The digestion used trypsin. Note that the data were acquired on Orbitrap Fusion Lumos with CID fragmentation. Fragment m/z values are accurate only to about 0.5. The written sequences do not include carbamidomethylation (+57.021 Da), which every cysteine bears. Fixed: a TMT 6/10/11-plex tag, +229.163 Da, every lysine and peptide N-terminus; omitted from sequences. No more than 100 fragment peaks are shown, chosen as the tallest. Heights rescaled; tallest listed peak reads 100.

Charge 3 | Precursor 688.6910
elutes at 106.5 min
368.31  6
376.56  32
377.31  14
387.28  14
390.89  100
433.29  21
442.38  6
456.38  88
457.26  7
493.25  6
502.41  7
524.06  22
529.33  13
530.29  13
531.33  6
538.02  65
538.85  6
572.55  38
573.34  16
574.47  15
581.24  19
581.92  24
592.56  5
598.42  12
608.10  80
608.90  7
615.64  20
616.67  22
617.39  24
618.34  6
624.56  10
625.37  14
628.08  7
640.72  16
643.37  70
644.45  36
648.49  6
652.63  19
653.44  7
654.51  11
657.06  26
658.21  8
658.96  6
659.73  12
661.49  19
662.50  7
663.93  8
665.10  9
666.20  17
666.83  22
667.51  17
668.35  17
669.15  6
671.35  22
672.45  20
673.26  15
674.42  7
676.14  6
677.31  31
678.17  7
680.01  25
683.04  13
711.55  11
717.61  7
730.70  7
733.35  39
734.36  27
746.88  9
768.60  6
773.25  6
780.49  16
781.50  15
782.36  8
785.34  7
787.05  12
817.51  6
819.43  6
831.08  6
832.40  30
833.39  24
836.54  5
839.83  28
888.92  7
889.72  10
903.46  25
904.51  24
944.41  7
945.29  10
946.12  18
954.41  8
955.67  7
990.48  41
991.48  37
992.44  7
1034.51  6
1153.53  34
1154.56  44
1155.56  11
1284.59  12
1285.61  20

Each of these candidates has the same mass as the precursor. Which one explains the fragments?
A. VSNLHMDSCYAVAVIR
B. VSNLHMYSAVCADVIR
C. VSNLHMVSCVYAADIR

Choice B (VSNLHMYSAVCADVIR).

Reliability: secure, 99%
Peak labels:
mz,ion
387.28,y3
390.89,b5++
456.38,b6++
530.29,b3
538.02,b7++
573.34,y5
581.24,b8++
625.37,b4-H2O
643.37,b4
644.45,b4 M+1
666.83,b10++
711.55,y12++
733.35,y6
780.49,b5
832.40,y7
839.83,b13++
888.92,b14++
903.46,y8
990.48,y9
1153.53,y10
1284.59,y11